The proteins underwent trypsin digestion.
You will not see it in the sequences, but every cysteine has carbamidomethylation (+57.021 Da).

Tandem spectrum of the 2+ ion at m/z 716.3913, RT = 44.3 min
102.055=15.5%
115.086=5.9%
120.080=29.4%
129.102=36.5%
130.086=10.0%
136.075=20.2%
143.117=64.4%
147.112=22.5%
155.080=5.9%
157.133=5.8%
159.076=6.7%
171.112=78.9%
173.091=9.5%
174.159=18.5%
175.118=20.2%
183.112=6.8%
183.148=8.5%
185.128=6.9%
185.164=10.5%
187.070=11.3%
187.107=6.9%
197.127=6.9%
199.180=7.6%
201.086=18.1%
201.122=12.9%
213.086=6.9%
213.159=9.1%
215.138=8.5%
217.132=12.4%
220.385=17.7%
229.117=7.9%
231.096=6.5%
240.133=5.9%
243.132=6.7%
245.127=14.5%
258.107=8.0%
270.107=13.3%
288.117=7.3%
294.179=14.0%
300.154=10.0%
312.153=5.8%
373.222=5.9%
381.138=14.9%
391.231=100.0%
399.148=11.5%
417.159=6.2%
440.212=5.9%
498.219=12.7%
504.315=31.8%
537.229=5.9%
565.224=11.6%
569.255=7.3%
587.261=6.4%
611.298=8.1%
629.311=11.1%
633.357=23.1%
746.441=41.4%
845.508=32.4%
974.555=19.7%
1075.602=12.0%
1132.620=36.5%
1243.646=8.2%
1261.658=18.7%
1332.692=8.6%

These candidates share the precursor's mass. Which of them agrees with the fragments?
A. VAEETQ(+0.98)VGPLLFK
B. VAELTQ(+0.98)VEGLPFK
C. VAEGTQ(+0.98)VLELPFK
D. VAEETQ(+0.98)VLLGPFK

Candidate C.

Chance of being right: 0.99
Interpreted peaks: 102.055 = immonium E | 120.080 = immonium F | 129.102 = y1-H2O | 130.086 = y1-NH3 | 143.117 = a2 | 147.112 = y1 | 159.076 = internal-GT | 171.112 = b2 | 173.091 = internal-AE-CO | 185.164 = internal-VL-CO | 187.070 = internal-EG | 201.086 = internal-AE | 201.122 = internal-Q(+0.98)V-CO | 213.086 = internal-TQ(+0.98)-H2O | 213.159 = internal-VL | 215.138 = internal-LE-CO | 217.132 = internal-PF-CO | 229.117 = internal-Q(+0.98)V | 231.096 = internal-TQ(+0.98) | 243.132 = internal-LE | 245.127 = internal-PF | 258.107 = internal-AEG | 270.107 = internal-EGT-H2O | 288.117 = internal-EGT | 294.179 = y2 | 300.154 = b3 | 373.222 = y3-H2O | 391.231 = y3 | 417.159 = internal-EGTQ(+0.98) | 440.212 = b5-H2O | 504.315 = y4 | 569.255 = b6-H2O | 587.261 = b6 | 633.357 = y5 | 746.441 = y6 | 845.508 = y7 | 974.555 = y8 | 1075.602 = y9 | 1132.620 = y10 | 1243.646 = y11-H2O | 1261.658 = y11 | 1332.692 = y12